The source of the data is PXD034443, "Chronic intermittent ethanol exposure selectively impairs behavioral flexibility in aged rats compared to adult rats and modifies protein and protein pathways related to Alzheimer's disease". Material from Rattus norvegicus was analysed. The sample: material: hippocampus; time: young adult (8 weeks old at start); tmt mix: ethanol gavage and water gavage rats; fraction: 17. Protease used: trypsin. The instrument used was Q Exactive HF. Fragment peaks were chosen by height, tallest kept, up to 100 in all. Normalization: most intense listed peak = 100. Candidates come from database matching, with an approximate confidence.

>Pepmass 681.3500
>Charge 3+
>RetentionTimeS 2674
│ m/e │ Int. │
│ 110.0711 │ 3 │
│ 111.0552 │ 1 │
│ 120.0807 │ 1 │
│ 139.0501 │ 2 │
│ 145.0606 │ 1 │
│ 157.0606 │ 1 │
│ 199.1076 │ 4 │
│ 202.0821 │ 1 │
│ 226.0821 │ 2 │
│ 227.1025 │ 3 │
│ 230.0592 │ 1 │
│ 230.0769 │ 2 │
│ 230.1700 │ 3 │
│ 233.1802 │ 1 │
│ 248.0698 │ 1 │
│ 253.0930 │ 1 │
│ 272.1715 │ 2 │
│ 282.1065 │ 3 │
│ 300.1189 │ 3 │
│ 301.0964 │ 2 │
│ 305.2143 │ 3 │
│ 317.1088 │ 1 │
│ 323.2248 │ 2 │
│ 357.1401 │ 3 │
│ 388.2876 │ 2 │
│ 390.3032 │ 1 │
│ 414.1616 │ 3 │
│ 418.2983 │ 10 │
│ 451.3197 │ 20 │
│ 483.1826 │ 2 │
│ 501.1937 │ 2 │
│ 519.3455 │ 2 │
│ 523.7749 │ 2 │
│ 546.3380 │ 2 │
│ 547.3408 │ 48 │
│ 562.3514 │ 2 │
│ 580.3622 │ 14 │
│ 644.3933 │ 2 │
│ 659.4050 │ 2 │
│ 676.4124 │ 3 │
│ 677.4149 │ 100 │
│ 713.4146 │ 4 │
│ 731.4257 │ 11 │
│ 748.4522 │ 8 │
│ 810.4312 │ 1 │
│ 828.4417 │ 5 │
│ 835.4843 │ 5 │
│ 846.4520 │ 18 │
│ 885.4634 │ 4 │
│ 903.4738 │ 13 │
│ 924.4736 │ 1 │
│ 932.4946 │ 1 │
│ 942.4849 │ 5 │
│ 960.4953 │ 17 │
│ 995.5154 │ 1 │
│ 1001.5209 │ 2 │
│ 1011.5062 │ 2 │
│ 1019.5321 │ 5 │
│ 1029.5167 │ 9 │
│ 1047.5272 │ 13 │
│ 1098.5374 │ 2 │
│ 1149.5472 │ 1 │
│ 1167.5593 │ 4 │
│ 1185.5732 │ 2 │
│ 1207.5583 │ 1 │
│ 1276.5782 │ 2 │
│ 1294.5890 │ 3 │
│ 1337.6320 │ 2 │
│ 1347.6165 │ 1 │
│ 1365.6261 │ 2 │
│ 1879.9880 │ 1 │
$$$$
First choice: (+304.21)-LEPSDGGSC(+57.02)SAPEK(+304.21) (prob. 99%)
PTMs: a TMTpro tag on the N-terminus, carbamidomethylation on C9 and a TMTpro tag on K14
Calculated mass: 2041.0283 Da
Error: -0.1 ppm
Explained intensity: 88%
Bond coverage: 13 of 13
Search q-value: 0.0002
Protein: Tectonin beta-propeller repeat containing 2 (Tecpr2, A0ABK0LI88)
Position in protein: 338-351
Order taken from the database: none
Interpreted peaks: 451.32 is y(1)+, 580.36 is y(2)+, 677.41 is y(3)+, 748.45 is y(4)+, 835.48 is y(5)+, 995.52 is y(6)+, 418.30 is b(1)+, 547.34 is b(2)+, 644.39 is b(3)+, 731.43 is b(4)+, 846.45 is b(5)+, 903.47 is b(6)+, 960.50 is b(7)+, 1047.53 is b(8)+, 1207.56 is b(9)+, 1294.59 is b(10)+, 1365.63 is b(11)+, 562.35 is y(2)-H2O+, 659.41 is y(3)-H2O+, 713.41 is b(4)-H2O+, 828.44 is b(5)-H2O+, 885.46 is b(6)-H2O+, 942.48 is b(7)-H2O+, 1029.52 is b(8)-H2O+, 1276.58 is b(10)-H2O+, 1347.62 is b(11)-H2O+, 390.30 is a(1)+, 519.35 is a(2)+, 932.49 is a(7)+, 1019.53 is a(8)+, 1337.63 is a(11)+, 145.06 is int(GS), 199.11 is int(EP-CO), 202.08 is int(GGS), 227.10 is int(EP), 230.06 is int(SC(+57.02)-H2O), 230.08 is int(DGG), 248.07 is int(SC(+57.02)), 282.11 is int(PSD-H2O), 300.12 is int(PSD), 317.11 is int(SDGG), 357.14 is int(PSDG), 414.16 is int(PSDGG), 501.19 is int(PSDGGS), 305.21 is tag ion